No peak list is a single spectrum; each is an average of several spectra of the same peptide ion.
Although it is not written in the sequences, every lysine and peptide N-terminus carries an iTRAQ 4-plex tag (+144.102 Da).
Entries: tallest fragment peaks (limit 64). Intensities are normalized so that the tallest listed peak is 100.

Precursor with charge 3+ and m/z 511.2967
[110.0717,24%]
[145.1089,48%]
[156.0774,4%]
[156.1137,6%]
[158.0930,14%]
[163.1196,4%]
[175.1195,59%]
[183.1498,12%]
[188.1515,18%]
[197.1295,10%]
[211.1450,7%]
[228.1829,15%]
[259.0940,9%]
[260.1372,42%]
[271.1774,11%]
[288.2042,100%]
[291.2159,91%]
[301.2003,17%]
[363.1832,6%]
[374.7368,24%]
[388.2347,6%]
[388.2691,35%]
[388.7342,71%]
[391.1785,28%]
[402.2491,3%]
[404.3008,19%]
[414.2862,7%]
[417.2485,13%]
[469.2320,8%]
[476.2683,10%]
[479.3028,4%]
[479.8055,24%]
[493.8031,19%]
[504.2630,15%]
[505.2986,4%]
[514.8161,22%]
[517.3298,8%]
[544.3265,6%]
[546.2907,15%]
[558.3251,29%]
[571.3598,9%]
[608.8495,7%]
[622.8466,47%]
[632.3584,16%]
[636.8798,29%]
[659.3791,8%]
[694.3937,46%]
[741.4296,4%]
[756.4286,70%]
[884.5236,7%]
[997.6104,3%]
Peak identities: [(175.1195, "y1"), (288.2042, "y2"), (417.2485, "y3"), (546.2907, "y4"), (659.3791, "y5"), (756.4286, "y6"), (514.8161, "y7 2+"), (571.3598, "y8 2+"), (636.8798, "y9 2+"), (260.1372, "b1"), (391.1785, "b2"), (504.2630, "b3"), (388.7342, "b4 2+"), (493.8031, "b6 2+"), (558.3251, "b7 2+"), (622.8466, "b8 2+"), (158.0930, "y1-NH3"), (271.1774, "y2-NH3"), (363.1832, "a2"), (476.2683, "a3"), (505.2986, "p-H2O 3+"), (183.1498, "internal-PI-CO"), (211.1450, "internal-PI"), (259.0940, "internal-EE"), (469.2320, "internal-PIEE"), (517.3298, "internal-MIK"), (145.1089, "cleaved tag")]
Proposed sequence: DMIKPIEEIR
How sure: near certain, 99%
Formula: C62[13C]6H118N16[15N]2O19S | Monoisotopic mass: 1530.8683 Da | Matched intensity: 64% | Bonds covered: 9 of 9

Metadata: This one is from Plasmodium falciparum. The method of fragmentation was HCD.